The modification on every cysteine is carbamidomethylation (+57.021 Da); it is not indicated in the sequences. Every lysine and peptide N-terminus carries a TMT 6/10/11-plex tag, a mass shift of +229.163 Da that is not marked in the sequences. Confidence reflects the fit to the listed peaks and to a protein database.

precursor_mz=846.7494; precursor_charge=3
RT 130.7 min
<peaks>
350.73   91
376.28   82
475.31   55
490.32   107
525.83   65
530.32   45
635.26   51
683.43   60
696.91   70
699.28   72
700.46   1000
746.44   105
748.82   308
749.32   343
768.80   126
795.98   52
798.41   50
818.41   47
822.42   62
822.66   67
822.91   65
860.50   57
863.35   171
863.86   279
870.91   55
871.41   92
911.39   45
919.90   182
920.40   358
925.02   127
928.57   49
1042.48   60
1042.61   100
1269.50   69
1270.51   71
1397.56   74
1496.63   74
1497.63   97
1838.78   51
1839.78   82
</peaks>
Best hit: SNVYS(ph)S(ph)IEQVNDLPLNK
Chance of being right: 0.70
Alternatives: SNVY(ph)SS(ph)IEQVNDLPLNK, 0.10; SNVY(ph)S(ph)SIEQVNDLPLNK, 0.10
Protein match: Putative E3 ubiquitin-protein ligase protein PFF1365c (PFF1365c, C6KTB7)
Location: 2305-2321
Protein's organism: Plasmodium falciparum
Measured neutral mass: 2537.226 Da
Marked peaks for the leading candidate:
| m/z | ion |
|---|---|
| 700.46 | y4+ |
| 490.32 | y2+ |
| 1042.61 | y7+ |
| 1497.63 | b10+ 13C |
| 350.73 | y4++ |
| 376.28 | y1+ |
| 1839.78 | b13+ 13C |
| 1496.63 | b10+ |
| 1397.56 | b9+ |
| 1270.51 | b8+ 13C |
| 1269.50 | b8+ |
| 683.43 | y4-NH3+ |
| 1042.48 | b7-H3PO4+ |
| 1838.78 | b13+ |
| 928.57 | y6+ |
| 530.32 | b3+ |

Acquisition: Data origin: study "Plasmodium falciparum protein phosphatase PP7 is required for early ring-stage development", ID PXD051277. Species of origin: Plasmodium falciparum 3D7. Protein cleavage by trypsin. Spectra were recorded on Orbitrap Eclipse using CID fragmentation.